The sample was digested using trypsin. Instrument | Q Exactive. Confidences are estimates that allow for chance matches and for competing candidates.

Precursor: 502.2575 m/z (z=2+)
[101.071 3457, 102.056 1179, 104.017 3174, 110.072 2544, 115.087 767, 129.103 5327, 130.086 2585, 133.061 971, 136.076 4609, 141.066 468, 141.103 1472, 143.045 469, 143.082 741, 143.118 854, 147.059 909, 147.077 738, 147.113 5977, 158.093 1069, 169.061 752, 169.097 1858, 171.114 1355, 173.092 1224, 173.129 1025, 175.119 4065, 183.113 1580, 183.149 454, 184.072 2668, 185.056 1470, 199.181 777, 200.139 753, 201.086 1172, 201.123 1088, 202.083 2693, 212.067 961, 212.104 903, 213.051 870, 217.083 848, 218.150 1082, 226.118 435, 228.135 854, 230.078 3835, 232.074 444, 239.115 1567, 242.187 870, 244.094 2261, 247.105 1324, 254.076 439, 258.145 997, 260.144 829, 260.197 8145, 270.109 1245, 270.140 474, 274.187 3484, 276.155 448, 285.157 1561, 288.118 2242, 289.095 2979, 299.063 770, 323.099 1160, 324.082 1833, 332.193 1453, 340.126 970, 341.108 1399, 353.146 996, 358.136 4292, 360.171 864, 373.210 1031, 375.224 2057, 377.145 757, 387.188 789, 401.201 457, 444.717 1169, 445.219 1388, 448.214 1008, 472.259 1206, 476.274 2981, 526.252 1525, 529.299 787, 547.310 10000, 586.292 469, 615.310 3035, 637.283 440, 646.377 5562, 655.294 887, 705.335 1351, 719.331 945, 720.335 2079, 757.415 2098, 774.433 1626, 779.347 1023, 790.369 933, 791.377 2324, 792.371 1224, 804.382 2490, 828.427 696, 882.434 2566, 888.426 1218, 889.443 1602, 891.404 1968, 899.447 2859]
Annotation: y1 = 147.11, y2 = 260.20, y3 = 375.22, y4 = 476.27, y5 = 547.31, y6 = 646.38, y7 = 774.43, b2 = 230.08, b3 = 358.14, y1-H2O = 129.10, y1-NH3 = 130.09, y2-H2O = 242.19, y5-H2O = 529.30, y7-NH3 = 757.42, b2-H2O = 212.07, b2-NH3 = 213.05, b3-H2O = 340.13, b3-NH3 = 341.11, a2 = 202.08, internal ATD-H2O = 270.11, internal ATD = 288.12, internal VATD = 387.19, internal ATDL = 401.20, imm. Q = 101.07
Peptide: NDQVATDLK (99%)
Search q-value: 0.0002